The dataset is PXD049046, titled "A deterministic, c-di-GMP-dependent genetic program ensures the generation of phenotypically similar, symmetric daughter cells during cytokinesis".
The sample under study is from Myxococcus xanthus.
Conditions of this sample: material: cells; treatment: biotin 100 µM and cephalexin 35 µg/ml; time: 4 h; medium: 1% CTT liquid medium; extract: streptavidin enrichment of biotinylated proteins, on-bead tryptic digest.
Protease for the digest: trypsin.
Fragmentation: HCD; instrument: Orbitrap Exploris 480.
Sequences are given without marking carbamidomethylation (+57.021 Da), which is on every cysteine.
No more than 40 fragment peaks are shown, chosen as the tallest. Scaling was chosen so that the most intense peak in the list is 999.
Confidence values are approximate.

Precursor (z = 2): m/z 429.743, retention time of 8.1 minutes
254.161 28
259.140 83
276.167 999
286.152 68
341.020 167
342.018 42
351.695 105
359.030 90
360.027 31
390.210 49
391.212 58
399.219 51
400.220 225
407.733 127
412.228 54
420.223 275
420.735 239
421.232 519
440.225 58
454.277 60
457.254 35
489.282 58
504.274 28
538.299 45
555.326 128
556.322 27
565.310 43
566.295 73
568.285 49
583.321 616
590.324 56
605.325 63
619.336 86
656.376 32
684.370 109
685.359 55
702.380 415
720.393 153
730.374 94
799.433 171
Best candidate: RPTVETR (near certain, 99%)
Modified residues: none
Calculated mass: 857.4719 Da
Share of listed intensity explained: 63%
Protein: AMP-dependent synthetase (BHS09_07550, A0AAE6KR34)
Organism: Myxococcus xanthus
Order taken from the database: none
What each peak is:
- b2, 254.161
- y2-NH3, 259.140
- y2, 276.167
- y6++, 351.695
- precursor-H2O++, 420.735
- precursor-NH3++, 421.232
- b4, 454.277
- y4, 504.274
- a5, 555.326
- b5-H2O, 565.310
- b5-NH3, 566.295
- b5, 583.321
- y5, 605.325
- a6, 656.376
- b6, 684.370
- y6-NH3, 685.359
- y6, 702.380
Probable second peptide in the scan: REPGQQTVNTR (3+, m/z 429.22): b2 286.152, y3 390.210, b4 440.225, y4 489.282, b5 568.285, y5 590.324